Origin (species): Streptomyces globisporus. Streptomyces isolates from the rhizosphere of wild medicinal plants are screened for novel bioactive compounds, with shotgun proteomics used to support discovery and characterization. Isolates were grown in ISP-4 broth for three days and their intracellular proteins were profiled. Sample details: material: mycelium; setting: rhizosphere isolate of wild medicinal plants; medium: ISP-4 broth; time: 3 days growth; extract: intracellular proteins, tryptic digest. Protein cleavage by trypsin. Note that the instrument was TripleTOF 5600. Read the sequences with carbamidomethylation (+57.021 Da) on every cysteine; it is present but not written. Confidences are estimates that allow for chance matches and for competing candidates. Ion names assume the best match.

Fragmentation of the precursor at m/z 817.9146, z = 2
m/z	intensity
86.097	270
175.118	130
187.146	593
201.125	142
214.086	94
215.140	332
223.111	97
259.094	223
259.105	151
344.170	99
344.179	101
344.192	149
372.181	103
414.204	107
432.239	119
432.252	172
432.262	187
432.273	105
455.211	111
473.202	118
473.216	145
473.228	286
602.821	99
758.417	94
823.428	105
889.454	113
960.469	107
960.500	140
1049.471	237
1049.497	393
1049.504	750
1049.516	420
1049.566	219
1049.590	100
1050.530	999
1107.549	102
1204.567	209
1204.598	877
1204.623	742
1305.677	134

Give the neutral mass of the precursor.
1633.815 Da, found by subtracting 1.00728 from the m/z and multiplying the difference by 2.

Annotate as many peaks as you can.
175.118 y1 | 432.252 y4 | 823.428 y7 | 1049.516 y9 | 215.140 b2 | 344.179 b3 | 473.228 b4 | 455.211 b4-H2O | 187.146 a2 | 86.097 imm L/I

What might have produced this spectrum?
  TLEEIPELYDSAVR: confident, 99%